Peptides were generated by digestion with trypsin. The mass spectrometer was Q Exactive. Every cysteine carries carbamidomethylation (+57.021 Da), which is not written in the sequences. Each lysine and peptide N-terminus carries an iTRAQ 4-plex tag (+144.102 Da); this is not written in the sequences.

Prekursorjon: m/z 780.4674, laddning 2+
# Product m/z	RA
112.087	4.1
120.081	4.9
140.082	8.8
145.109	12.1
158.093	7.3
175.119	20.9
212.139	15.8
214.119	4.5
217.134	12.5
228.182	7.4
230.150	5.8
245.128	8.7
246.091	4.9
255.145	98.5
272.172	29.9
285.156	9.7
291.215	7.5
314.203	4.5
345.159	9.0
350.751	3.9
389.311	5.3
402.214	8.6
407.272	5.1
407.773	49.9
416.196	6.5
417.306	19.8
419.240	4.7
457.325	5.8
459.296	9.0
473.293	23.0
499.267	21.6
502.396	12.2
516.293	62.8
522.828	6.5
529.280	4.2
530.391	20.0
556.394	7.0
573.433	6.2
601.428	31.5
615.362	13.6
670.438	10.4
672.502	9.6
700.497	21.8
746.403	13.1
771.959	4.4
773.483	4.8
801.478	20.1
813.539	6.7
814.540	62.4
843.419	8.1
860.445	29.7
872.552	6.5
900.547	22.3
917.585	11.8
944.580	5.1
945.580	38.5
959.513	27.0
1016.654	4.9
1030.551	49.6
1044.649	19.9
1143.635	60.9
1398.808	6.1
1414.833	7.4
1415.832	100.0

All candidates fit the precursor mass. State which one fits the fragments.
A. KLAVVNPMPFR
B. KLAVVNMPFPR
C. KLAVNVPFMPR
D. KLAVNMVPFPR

Answer: D

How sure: almost certain, 99%
Peak assignments: 112.087: immonium R-NH3, 120.081: immonium F, 145.109: tag ion, 158.093: y1-NH3, 175.119: y1, 214.119: internal VN, 217.134: internal PF-CO, 245.128: internal PF, 246.091: internal NM, 255.145: y2-NH3, 272.172: y2, 285.156: internal AVN, 345.159: internal VNM, 389.311: a1, 402.214: y3-NH3, 407.773: b5 2+, 416.196: internal AVNM, 417.306: b1, 419.240: y3, 473.293: b6 2+, 499.267: y4-NH3, 502.396: a2, 516.293: y4, 522.828: b7 2+, 530.391: b2, 573.433: a3, 601.428: b3, 615.362: y5, 672.502: a4, 700.497: b4, 746.403: y6, 771.959: prec-NH3 2+, 814.540: b5, 843.419: y7-NH3, 860.445: y7, 917.585: a6, 945.580: b6, 959.513: y8, 1016.654: a7, 1030.551: y9, 1044.649: b7, 1143.635: y10